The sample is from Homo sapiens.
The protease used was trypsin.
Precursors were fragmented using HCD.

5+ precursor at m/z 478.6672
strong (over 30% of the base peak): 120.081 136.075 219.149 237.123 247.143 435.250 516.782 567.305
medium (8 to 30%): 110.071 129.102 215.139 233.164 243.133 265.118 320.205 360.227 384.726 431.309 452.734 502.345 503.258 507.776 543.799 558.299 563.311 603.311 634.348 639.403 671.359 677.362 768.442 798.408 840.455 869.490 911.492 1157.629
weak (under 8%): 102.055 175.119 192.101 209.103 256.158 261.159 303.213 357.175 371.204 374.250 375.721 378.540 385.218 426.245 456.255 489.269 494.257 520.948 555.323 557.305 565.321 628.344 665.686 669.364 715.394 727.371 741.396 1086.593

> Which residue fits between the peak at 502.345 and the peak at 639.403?
Observed difference: 137.058. Matching residue: histidine (H). Residue mass: 137.059.

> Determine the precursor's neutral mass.
That works out to 2388.300 Da: (m/z − 1.00728) × 5.

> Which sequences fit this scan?
VFLENVIRDAVTYTEHAKRK, probability 0.99

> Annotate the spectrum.
303.213 (y2); 431.309 (y3); 502.345 (y4); 639.403 (y5); 320.205 (y5²⁺); 768.442 (y6); 384.726 (y6²⁺); 869.490 (y7); 435.250 (y7²⁺); 516.782 (y8²⁺); 567.305 (y9²⁺); 378.540 (y9³⁺); 563.311 (y14³⁺); 634.348 (y16³⁺); 677.362 (y17³⁺); 247.143 (b2); 360.227 (b3); 489.269 (b4); 603.311 (b5); 1086.593 (b9); 543.799 (b9²⁺); 1157.629 (b10); 129.102 (y1-H2O); 375.721 (y6-H2O²⁺); 426.245 (y7-H2O²⁺); 507.776 (y8-H2O²⁺); 558.299 (y9-H2O²⁺); 219.149 (a2); 209.103 (internal-HA); 215.139 (internal-LE-CO); 233.164 (internal-FL-CO); 237.123 (internal-TY-CO); 243.133 (internal-LE); 261.159 (internal-FL); 265.118 (internal-TY); 357.175 (internal-LEN); 385.218 (internal-IRD); 456.255 (internal-IRDA); 102.055 (imm. E); 110.071 (imm. H); 120.081 (imm. F); 136.075 (imm. Y)

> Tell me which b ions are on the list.
b2, b3, b4, b5, b9 and b10.

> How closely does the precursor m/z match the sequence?
Calculated m/z: 478.6656; error: +3.4 ppm.